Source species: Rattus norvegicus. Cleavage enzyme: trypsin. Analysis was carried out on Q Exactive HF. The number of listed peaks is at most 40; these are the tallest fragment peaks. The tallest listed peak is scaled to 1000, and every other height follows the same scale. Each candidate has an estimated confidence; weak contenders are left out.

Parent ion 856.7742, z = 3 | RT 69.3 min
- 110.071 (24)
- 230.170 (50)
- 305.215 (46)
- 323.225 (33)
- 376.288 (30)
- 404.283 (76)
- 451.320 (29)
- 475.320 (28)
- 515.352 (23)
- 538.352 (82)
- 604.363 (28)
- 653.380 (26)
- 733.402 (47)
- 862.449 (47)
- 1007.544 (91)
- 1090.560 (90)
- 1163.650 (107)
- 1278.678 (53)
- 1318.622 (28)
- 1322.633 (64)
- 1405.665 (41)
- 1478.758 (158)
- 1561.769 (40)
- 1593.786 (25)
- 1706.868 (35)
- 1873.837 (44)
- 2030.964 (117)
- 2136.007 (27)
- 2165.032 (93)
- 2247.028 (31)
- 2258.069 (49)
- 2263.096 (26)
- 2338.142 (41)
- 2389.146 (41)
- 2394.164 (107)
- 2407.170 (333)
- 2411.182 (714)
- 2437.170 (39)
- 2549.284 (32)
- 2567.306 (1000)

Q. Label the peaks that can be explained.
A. 305.215 (intact tag) | 376.288 (a1) | 404.283 (b1) | 451.320 (y1) | 475.320 (b2) | 538.352 (y2) | 604.363 (b3) | 653.380 (y3) | 733.402 (b4) | 862.449 (b5) | 1007.544 (y6) | 1090.560 (b7) | 1163.650 (y7) | 1278.678 (y8) | 1405.665 (b10) | 1478.758 (y10) | 1561.769 (b11) | 1593.786 (y11) | 1706.868 (y12) | 2030.964 (b15) | 2165.032 (y16)

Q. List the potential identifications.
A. (+304.21)-VAEEELDAEDRPAWN(+0.98)SK(+304.21) - 99%